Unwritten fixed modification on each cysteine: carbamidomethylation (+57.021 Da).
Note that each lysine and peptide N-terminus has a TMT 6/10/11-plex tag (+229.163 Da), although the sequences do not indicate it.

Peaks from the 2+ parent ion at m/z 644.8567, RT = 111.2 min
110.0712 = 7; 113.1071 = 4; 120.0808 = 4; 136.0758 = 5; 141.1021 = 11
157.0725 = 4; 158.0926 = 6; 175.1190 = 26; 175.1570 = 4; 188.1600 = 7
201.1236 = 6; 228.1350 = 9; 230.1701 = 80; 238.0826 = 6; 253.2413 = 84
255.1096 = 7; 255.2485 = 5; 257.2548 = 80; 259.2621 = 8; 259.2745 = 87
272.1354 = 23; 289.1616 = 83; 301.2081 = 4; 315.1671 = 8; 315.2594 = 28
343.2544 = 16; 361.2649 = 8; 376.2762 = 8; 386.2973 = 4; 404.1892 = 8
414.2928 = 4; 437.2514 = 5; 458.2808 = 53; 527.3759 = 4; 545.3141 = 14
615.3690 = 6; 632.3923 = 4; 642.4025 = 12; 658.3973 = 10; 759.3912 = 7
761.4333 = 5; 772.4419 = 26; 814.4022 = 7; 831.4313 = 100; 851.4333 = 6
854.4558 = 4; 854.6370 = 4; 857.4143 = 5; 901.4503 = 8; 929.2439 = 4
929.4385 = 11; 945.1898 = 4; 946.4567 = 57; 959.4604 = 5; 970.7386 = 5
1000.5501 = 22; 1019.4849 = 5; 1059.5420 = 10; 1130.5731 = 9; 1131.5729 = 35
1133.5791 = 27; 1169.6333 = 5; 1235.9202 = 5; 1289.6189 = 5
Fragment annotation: 175.1190 = y1, 289.1616 = y2, 404.1892 = y3, 831.4313 = y7, 946.4567 = y8, 343.2544 = b1, 458.2808 = b2, 545.3141 = b3, 658.3973 = b4, 772.4419 = b5, 1000.5501 = b7, 158.0926 = y1-NH3, 272.1354 = y2-NH3, 814.4022 = y7-NH3, 929.4385 = y8-NH3, 315.2594 = a1, 201.1236 = internal-SL, 228.1350 = internal-LN, 315.1671 = internal-SLN, 230.1701 = whole tag
Matches:
- IN(deam)SLNLDNR 0.99
Modified residues: deamidation on N2; Elemental formula: C51[13C]4H94N15[15N]O19; Monoisotopic mass: 1287.6986 Da; Precursor mass error: +0.2 ppm; Share of listed intensity explained: 52%; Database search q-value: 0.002; Organism: Mytilus galloprovincialis; Order not shown by the fragments: none

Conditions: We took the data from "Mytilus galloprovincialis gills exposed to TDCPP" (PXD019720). Species: Mytilus galloprovincialis. Experimental condition: run type: fraction series; material: gills; mixed conditions: control, solvent control (acetone) and TDCPP 10 µg/L at 7 and 28 days; extract: high pH reversed-phase peptide fraction; fraction: fraction 3. The peptides result from digestion with trypsin. Measurements were performed with LTQ Orbitrap Elite as the instrument.